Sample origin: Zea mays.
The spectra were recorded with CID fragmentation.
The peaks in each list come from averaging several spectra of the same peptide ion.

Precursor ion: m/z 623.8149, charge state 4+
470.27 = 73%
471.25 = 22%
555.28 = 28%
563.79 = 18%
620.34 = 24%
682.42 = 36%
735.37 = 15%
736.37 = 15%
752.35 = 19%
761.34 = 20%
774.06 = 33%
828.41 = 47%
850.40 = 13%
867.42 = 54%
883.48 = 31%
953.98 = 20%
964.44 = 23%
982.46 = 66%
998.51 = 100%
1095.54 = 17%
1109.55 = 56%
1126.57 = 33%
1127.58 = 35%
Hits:
1. GDVN(+0.98)SIHIGSGTNIQDNSLVHVSK [more likely than not, 75%]
2. GDVNSIHIGSGTN(+0.98)IQDNSLVHVSK [less likely, 15%]
Identified fragments, taking the likeliest candidate:
470.27 = 73% <y4>
471.25 = 22% <unassigned>
555.28 = 28% <y10-NH3 2+>
563.79 = 18% <y10 2+>
620.34 = 24% <y11 2+>
682.42 = 36% <y6>
735.37 = 15% <unassigned>
736.37 = 15% <unassigned>
752.35 = 19% <unassigned>
761.34 = 20% <unassigned>
774.06 = 33% <y22 3+>
828.41 = 47% <y16 2+>
850.40 = 13% <unassigned>
867.42 = 54% <unassigned>
883.48 = 31% <y8>
953.98 = 20% <unassigned>
964.44 = 23% <b10-NH3>
982.46 = 66% <unassigned>
998.51 = 100% <y9>
1095.54 = 17% <unassigned>
1109.55 = 56% <y10-NH3>
1126.57 = 33% <y10>
1127.58 = 35% <y10 iso1>